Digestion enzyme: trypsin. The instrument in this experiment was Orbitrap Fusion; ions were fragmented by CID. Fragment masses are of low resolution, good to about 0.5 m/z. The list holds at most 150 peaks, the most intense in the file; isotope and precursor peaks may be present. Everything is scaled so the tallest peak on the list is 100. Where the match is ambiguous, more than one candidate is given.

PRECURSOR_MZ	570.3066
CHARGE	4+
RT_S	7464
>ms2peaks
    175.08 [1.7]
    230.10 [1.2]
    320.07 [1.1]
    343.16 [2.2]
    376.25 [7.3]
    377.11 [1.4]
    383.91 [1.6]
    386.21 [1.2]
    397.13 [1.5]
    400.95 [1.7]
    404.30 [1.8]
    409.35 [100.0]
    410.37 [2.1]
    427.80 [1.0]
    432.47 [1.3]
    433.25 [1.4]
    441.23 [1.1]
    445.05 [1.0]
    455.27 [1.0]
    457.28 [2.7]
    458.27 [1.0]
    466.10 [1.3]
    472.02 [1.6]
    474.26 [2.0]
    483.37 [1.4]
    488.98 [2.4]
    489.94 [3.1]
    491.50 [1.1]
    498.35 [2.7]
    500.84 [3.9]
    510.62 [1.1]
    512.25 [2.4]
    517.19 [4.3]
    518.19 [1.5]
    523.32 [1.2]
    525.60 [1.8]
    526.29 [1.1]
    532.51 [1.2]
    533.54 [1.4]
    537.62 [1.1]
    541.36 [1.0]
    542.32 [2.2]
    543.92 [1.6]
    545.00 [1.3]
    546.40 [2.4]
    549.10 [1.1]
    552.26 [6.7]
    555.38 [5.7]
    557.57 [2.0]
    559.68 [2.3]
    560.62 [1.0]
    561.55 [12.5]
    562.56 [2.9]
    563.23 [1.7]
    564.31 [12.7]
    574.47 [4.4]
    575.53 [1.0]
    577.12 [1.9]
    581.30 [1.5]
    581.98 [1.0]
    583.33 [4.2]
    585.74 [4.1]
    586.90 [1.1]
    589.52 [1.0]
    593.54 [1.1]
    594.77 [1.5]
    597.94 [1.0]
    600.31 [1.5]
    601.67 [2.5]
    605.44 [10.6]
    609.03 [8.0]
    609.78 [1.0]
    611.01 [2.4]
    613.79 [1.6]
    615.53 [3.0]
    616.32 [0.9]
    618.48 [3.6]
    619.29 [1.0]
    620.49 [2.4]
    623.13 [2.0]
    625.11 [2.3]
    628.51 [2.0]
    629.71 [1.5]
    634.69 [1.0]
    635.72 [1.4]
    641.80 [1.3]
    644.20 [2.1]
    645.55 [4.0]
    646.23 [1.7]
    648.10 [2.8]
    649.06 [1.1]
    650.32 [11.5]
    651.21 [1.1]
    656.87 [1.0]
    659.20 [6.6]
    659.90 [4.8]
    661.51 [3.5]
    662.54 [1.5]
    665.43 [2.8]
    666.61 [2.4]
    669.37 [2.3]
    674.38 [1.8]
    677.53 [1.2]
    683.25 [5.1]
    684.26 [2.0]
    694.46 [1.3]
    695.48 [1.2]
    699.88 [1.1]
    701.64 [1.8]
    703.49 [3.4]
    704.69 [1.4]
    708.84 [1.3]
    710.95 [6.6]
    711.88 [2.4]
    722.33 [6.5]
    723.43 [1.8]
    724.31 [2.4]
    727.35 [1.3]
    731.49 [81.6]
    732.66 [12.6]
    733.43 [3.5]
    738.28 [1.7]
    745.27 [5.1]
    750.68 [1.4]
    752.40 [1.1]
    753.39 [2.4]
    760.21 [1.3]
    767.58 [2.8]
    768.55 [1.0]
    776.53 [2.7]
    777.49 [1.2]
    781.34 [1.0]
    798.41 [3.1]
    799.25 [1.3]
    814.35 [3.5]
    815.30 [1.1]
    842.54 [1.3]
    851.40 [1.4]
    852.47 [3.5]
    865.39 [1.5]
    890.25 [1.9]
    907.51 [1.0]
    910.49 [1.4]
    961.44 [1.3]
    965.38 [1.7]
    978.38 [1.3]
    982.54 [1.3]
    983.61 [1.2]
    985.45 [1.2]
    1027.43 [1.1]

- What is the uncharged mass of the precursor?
  2277.197 Da, calculated as (m/z − 1.00728) × 4.

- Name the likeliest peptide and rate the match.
    (tmt)-IPDQMFFHTDYRPLIR: 99%

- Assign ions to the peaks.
  498.35 (y4), 409.35 (y6 2+ +YR), 798.41 (y12 2+), 343.16 (b1 +(tmt)-I), 555.38 (b3 +PD), 683.25 (b4 +Q), 814.35 (b5 +M), 731.49 (b10 2+), 650.32 (y10-H2O 2+), 684.26 (b4 isotope), 815.30 (b5 isotope)

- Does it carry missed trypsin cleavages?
  No.

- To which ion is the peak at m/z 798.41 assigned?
  m/z 798.41 corresponds to y12 2+, i.e. the last 12 residues (MFFHTDYRPLIR), charge 2+.

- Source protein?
  Bromodomain and WD repeat-containing protein 1 (BRWD1, Q9NSI6), residues 554 to 569 (shared; other genes: 1).